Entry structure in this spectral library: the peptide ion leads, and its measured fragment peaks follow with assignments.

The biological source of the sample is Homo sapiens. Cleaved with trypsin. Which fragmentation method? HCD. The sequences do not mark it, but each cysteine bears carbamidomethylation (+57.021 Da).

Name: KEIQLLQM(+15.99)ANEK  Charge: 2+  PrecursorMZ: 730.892
- mz = 129.102; h = 100; ion = y1-18
- mz = 130.086; h = 18; ion = y1-17
- mz = 147.113; h = 29; ion = y1
- mz = 197.165; h = 14
- mz = 240.134; h = 56; ion = b2-18
- mz = 242.150; h = 24; ion = IQ internal
- mz = 258.145; h = 41; ion = b2
- mz = 276.156; h = 19; ion = y2
- mz = 353.219; h = 26; ion = b3-18
- mz = 355.234; h = 19; ion = IQL internal
- mz = 371.193; h = 13; ion = EIQ internal
- mz = 371.228; h = 39; ion = b3
- mz = 390.199; h = 21; ion = y3
- mz = 401.167; h = 15
- mz = 461.236; h = 26; ion = y4
- mz = 482.259; h = 16; ion = b4-17
- mz = 499.286; h = 13; ion = b4
- mz = 544.273; h = 24; ion = y5-64
- mz = 595.345; h = 16; ion = b5-17
- mz = 608.271; h = 18; ion = y5
- mz = 612.370; h = 23; ion = b5
- mz = 672.331; h = 19; ion = y6-64
- mz = 698.893; h = 57; ion = p-64(2+)
- mz = 722.367; h = 13
- mz = 736.328; h = 25; ion = y6
- mz = 785.414; h = 30; ion = y7-64
- mz = 823.897; h = 22
- mz = 849.414; h = 42; ion = y7
- mz = 853.510; h = 13; ion = b7
- mz = 898.499; h = 32; ion = y8-64
- mz = 962.498; h = 27; ion = y8
- mz = 991.464; h = 15
- mz = 1009.532; h = 14
- mz = 1026.560; h = 22; ion = y9-64
- mz = 1073.531; h = 15; ion = y9-17
- mz = 1090.558; h = 26; ion = y9
- mz = 1139.642; h = 31; ion = y10-64
- mz = 1203.641; h = 21; ion = y10
- mz = 1268.687; h = 20; ion = y11-64
- mz = 1332.678; h = 14; ion = y11
Conf.: confident, 99%